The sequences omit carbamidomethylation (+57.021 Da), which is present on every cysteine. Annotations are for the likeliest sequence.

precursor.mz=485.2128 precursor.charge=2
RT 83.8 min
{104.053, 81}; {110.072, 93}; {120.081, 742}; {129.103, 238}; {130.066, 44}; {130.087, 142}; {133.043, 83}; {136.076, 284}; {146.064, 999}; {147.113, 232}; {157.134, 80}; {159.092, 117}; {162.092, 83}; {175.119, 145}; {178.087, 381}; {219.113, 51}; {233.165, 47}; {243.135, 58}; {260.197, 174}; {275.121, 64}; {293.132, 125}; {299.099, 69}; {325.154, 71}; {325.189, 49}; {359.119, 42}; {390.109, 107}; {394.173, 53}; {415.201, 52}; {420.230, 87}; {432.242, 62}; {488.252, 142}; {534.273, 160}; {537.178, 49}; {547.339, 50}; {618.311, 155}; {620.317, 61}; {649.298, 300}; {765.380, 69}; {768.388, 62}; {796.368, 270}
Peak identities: y1+ = 147.113, y2+ = 260.197, y3+ = 420.230, y4+ = 534.273, y5+ = 649.298, y5++ = 325.154, y6+ = 796.368, y1-H2O+ = 129.103, y1-NH3+ = 130.087, a1+ = 146.064, a2+ = 293.132, int(DNC) = 390.109, int(FDNC) = 537.178, immonium M = 104.053, immonium F = 120.081, immonium C(cam) = 133.043
Sequences that fit:
1. (+26)-M(ox)FDNCLK	90%
PTMs: an acetaldehyde adduct on the N-terminus and oxidation on M1; Monoisotopic mass: 968.4096 Da; Precursor error: +1.5 ppm; Explained intensity: 63%; Bonds covered: 6 of 6; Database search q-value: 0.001; Protein: FK506-binding protein (FKBP45, Q4JI71); Position in protein: 331-337; Taxon: Bombyx mori; Observed mass: 968.411 Da; Order taken from the database: none

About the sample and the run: The biological material was derived from Bombyx mori. Cryo-milled whole animals lysed in LDS/DTT, short NuPAGE gel run, in-gel trypsin digestion, C18 StageTips; 50 cm C18 nanoLC, Orbitrap Exploris 480, positive mode, top-20 DDA; MaxQuant LFQ. Digestion enzyme: trypsin. The peptide ions were fragmented by HCD; the mass spectrometer was Orbitrap Exploris 480.